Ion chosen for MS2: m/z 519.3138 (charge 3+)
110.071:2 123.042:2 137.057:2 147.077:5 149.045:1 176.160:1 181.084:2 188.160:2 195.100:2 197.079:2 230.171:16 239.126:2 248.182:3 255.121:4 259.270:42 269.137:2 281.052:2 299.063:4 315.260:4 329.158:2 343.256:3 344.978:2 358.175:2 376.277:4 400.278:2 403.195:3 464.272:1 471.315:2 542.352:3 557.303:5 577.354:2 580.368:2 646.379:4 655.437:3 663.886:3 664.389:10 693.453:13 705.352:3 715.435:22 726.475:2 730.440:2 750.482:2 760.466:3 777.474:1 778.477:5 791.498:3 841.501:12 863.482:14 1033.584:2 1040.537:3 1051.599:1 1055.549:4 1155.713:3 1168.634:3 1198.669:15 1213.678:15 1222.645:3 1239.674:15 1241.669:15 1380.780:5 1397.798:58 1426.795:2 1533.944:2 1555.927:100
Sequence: [TMT6plex]-IGAALADLGFK[TMT6plex] and a sodium ion in place of a proton (+21.982 Da), position not fixed by the fragments
Confidence: tentative
Fragment matches: 376.277 y1 | 580.368 y3 | 693.453 y4 | 1213.678 y10 | 343.256 b1 | 400.278 b2 | 471.315 b3 | 542.352 b4 | 655.437 b5 | 726.475 b6 | 863.482 b7 | 1033.584 b9 | 315.260 a1 | 1555.927 precursor | 230.171 tag ion

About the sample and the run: The sample was obtained from Bacillus subtilis PY79. The study asks how metabolic differentiation during sporulation, which depends on the mdfA (yjbA) gene, affects the proteome of mature Bacillus subtilis spores. Wild-type and mdfA deletion spores were labelled with two TMT10plex tags (129C and 130N), combined, and split into eight high-pH reversed-phase fractions. Sample details: strain: PY79; material: mature spores; extract: high pH reversed-phase peptide fraction; fraction: 7. The peptides result from digestion with trypsin. Instrument of acquisition: Orbitrap Fusion.